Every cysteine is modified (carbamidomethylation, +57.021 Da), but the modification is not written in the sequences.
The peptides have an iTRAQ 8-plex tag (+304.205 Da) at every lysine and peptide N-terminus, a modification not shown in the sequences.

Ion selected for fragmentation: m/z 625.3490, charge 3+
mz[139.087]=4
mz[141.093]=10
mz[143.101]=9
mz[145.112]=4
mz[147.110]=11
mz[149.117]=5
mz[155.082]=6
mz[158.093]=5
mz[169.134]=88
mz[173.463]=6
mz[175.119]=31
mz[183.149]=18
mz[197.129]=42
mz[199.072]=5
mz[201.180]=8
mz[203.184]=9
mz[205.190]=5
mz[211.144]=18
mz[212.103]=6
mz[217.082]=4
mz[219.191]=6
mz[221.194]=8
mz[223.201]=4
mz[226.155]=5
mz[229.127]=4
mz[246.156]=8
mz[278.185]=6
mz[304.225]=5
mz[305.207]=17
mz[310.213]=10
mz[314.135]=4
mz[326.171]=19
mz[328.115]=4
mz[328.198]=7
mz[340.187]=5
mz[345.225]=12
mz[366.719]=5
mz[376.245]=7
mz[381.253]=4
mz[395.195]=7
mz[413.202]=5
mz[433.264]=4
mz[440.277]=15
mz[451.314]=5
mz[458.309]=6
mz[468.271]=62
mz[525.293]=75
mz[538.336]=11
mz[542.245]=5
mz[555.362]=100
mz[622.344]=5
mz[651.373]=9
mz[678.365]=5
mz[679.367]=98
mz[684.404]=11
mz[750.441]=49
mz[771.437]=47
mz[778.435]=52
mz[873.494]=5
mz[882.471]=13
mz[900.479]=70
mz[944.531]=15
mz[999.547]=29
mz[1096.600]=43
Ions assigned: GP internal 155.082; y1-NH3 158.093; VP-CO internal 169.134; y1 175.119; PI-CO internal 183.149; VP internal 197.129; ES-H2O internal 199.072; PI internal 211.144; GPG internal 212.103; ES internal 217.082; y2-NH3 229.127; y2 246.156; y5^2 278.185; PIV internal 310.213; SEP internal 314.135; PVE internal 326.171; y3-NH3 328.198; EPI internal 340.187; y3 345.225; PVES internal 413.202; a1 440.277; y4 458.309; b1 468.271; b2 525.293; y5-NH3 538.336; PVESE internal 542.245; y5 555.362; b3 622.344; a4 651.373; b4 679.367; y6 684.404; a5 750.441; y7 771.437; b5 778.435; y8-H2O 882.471; y8 900.479; y9 999.547; y10 1096.600
Interpretation: YGPGVPVESEPIVAR
Reliability: confident
Modifications: only the fixed ones
Precursor error: -0.0 ppm
Share of listed intensity explained: 85%
Bond coverage: 14 of 14
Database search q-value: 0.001
Residues the ladder does not order: none

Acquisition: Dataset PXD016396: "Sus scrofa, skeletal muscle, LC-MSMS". The sample comes from Sus scrofa domesticus. Conditions of this sample: run type: fraction series; strain: Duroc x Landrace x Large White crossbred; material: longissimus dorsi skeletal muscle; multiplexed diets: control (1.31% lysine), lysine deficiency (0.83% lysine), lysine rescue, pooled reference; fraction: 12. For digestion, trypsin was used. These are HCD spectra acquired on Orbitrap Fusion.